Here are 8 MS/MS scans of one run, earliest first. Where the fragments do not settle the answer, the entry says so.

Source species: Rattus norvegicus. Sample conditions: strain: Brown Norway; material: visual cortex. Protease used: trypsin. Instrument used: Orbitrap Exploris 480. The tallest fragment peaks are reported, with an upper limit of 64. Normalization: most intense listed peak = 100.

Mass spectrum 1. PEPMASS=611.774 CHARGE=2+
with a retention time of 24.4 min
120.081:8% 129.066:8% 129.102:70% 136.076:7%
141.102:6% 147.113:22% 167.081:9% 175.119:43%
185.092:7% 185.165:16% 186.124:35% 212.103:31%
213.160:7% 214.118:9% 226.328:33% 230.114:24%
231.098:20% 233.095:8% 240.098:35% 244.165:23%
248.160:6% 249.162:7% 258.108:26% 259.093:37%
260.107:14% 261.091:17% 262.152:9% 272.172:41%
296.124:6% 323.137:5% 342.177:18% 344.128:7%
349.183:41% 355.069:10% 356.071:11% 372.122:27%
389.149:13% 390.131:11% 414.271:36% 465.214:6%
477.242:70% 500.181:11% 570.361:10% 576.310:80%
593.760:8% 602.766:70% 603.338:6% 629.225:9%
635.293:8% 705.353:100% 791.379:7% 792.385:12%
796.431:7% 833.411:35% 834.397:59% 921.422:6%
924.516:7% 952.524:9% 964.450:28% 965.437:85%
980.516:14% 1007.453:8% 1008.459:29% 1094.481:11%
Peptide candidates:
- QEMQ(deam)EVQSSR [confident]
Fragment matches: y1 175.119; a2 230.114; internal Q(deam)E-CO 231.098; internal EM-CO 233.095; b2-H2O 240.098; b2 258.108; internal Q(deam)E 259.093; internal EM 261.091; y2 262.152; y3 349.183; b3-NH3 372.122; b3 389.149; internal EMQ(deam) 390.131; y4 477.242; b4-H2O 500.181; y5 576.310; precursor-H2O^2+ 602.766; b5-H2O 629.225; y6 705.353; y7 834.397; y8 965.437; y9 1094.481

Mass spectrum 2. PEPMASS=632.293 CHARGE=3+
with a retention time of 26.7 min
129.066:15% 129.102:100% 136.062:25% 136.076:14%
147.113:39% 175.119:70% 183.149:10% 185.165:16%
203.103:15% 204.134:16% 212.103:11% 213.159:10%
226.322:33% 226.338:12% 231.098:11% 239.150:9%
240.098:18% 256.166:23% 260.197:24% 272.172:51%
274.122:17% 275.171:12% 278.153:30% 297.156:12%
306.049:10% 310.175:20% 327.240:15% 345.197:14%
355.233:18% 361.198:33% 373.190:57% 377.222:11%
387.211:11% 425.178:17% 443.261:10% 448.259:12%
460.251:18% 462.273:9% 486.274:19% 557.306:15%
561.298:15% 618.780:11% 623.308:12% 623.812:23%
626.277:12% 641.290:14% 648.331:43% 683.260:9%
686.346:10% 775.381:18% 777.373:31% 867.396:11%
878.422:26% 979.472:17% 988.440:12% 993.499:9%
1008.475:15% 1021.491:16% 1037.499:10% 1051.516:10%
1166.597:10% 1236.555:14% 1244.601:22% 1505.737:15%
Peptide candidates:
- QQADKSPC(cam)TTESTGLDR via the M+1 peak [confident]
Fragment matches: y1 175.119; b2-NH3 240.098; b4-H2O 425.178; y4 460.251; y5 561.298; y11^2+ 618.780; precursor-NH3^3+ 626.277; b6-NH3 641.290; y6 648.331; y7 777.373; y8 878.422; y9 979.472; y11 1236.555

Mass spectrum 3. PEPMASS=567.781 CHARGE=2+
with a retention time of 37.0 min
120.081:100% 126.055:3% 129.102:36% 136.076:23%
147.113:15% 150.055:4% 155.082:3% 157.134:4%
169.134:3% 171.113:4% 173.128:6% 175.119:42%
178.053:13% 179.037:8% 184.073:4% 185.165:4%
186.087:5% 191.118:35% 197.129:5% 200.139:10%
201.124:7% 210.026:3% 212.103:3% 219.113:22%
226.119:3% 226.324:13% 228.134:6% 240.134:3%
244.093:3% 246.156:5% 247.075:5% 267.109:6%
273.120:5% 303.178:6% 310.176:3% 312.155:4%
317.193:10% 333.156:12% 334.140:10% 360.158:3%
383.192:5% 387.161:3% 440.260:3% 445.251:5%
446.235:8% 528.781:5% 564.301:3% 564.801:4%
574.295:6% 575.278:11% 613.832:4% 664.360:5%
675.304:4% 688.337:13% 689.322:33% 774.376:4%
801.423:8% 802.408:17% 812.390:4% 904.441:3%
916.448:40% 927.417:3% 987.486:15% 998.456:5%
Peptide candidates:
- FANLN(deam)EQAAR [likely]
- FAN(deam)LNEQAAR [unlikely]
Localization is not certain.
Fragment matches for the leading candidate: Imm-F 120.081; y1 175.119; internal AN 186.087; a2 191.118; internal NL-CO 200.139; b2 219.113; internal NL 228.134; y2 246.156; y3 317.193; b3 333.156; y4 445.251; b4 446.235; y5 574.295; y6 689.322; y7 802.408; y8 916.448; y9 987.486

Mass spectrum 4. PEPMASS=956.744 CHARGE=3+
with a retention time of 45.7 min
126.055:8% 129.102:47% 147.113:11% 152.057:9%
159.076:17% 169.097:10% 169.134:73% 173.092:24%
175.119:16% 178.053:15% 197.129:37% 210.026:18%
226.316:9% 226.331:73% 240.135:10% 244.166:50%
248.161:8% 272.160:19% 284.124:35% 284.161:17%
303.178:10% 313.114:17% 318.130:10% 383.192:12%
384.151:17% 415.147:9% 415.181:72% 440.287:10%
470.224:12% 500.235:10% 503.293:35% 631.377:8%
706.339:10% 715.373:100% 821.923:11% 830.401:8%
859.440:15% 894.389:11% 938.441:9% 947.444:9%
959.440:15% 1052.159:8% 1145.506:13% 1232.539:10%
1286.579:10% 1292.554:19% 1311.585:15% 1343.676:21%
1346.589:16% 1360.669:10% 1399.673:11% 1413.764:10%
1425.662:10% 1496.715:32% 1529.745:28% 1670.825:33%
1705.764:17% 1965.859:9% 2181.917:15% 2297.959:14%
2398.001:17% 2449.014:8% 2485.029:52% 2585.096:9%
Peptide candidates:
- DAPVSTDSEMESGSKNSGEEDPDSLQR via the M+1 peak [confident]
Fragment matches: a2 159.076; y1 175.119; b3 284.124; internal PVS 284.161; y2 303.178; b4 383.192; internal DPDS 415.147; b5 470.224; internal PVSTD 500.235; y4 503.293; y6 715.373; y7 830.401; y25^3+ 894.389; y8 959.440; y10 1145.506; y11 1232.539; y24^2+ 1292.554; y12 1346.589; y16 1705.764; y18 1965.859; y20 2181.917; y22 2398.001; y23 2485.029

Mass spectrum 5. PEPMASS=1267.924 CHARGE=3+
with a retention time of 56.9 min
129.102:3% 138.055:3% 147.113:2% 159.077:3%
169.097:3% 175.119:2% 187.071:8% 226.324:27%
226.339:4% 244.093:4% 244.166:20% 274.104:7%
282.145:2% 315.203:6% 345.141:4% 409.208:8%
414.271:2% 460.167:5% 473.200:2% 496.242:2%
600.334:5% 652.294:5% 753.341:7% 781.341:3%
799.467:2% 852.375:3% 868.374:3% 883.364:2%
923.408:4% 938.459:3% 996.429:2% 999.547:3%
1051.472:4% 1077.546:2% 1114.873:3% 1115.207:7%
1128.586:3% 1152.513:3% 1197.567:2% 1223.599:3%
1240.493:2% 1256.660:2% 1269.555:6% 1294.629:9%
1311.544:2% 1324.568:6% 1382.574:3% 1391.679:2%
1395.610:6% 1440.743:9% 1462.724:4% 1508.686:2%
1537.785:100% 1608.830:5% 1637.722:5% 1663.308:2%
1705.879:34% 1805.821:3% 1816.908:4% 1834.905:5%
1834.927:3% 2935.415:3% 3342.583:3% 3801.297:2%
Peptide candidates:
- GEGESPPVN(deam)GADEAAGATGDAIEPAPPSQEAEAKGEVAPK [confident]
Fragment matches: y1-H2O 129.102; y1 147.113; a2 159.077; internal PA 169.097; b2 187.071; b3 244.093; y2 244.166; internal GES 274.104; internal SPP 282.145; y3 315.203; internal SQE 345.141; internal PPVN(deam) 409.208; y4 414.271; b5 460.167; y6 600.334; b8 753.341; y8 799.467; b9 868.374; b11 996.429; y10 999.547; y11 1128.586; b13 1240.493; y12 1256.660; b14 1311.544; b15 1382.574; y14 1440.743; y15 1537.785; y16 1608.830; y17 1705.879; y18-H2O 1816.908; y18 1834.927; y35 3342.583

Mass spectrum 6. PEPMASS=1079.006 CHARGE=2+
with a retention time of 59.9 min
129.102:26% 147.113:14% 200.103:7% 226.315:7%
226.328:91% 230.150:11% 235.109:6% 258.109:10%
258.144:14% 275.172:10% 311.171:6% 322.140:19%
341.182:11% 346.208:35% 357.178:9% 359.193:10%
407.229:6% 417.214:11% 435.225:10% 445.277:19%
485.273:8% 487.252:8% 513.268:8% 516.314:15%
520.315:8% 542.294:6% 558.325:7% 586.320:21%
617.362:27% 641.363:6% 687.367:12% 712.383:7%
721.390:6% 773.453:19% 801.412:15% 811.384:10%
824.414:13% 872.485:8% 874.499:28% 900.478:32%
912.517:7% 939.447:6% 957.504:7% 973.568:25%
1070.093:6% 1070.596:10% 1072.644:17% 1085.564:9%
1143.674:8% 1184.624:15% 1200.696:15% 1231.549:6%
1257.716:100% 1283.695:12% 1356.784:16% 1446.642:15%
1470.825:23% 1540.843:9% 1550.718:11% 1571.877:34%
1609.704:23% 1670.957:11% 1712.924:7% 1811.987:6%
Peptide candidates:
- YGTLIYTNYEN(deam)GKDDYVK [probable]
Fragment matches: y1-H2O 129.102; y1 147.113; b3 322.140; a4 407.229; b4-H2O 417.214; b4 435.225; y7 824.414; y8 939.447; y10 1231.549; y12 1446.642; y13 1609.704

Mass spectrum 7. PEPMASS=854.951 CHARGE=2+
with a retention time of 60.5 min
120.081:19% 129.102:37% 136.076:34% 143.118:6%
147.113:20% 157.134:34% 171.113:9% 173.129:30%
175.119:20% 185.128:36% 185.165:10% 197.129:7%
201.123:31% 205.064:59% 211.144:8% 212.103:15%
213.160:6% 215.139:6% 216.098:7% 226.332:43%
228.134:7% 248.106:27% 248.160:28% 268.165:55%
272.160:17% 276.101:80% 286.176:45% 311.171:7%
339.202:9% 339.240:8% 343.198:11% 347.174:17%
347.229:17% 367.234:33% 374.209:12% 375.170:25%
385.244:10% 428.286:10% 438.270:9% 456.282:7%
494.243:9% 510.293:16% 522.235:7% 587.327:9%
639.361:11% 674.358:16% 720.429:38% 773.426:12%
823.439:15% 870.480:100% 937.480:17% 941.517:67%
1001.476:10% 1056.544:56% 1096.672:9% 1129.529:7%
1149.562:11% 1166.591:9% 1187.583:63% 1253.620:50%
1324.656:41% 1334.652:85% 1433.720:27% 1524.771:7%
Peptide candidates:
- AITVASQTNCPLYVTK [confident]
Fragment matches: y1-H2O 129.102; Imm-Y 136.076; y1 147.113; a2 157.134; b2 185.128; y2 248.160; b3-H2O 268.165; internal TVA 272.160; b3 286.176; y3 347.229; b4-H2O 367.234; internal PLY 374.209; b4 385.244; a5 428.286; b5-H2O 438.270; b5 456.282; y4 510.293; y6 720.429; y7 823.439; y8 937.480; y10-NH3 1149.562; y10 1166.591; y11 1253.620; y12 1324.656; y14 1524.771

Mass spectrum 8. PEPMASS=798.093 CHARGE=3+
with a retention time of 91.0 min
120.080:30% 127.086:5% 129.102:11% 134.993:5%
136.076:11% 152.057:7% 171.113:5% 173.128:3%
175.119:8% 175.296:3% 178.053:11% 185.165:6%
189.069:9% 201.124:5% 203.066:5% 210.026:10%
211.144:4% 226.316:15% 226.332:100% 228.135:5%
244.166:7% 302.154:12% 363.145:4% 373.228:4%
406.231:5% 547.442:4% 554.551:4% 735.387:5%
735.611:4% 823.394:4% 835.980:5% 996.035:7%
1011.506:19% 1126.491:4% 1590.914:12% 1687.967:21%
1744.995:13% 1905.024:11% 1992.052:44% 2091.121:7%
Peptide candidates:
- MGLVSC(cam)GPPPQLPLAQ(deam)IFGRPR [possible]
- MGLVSC(cam)GPPPQ(deam)LPLAQIFGRPR [unlikely]
Localization is not certain.
Fragment matches for the leading candidate: Imm-F 120.080; y1 175.119; b2 189.069; b3 302.154; y6^2+ 373.228; y15-NH3^2+ 835.980; y14 1590.914; y15 1687.967; y16 1744.995; y17 1905.024; y18 1992.052; y19 2091.121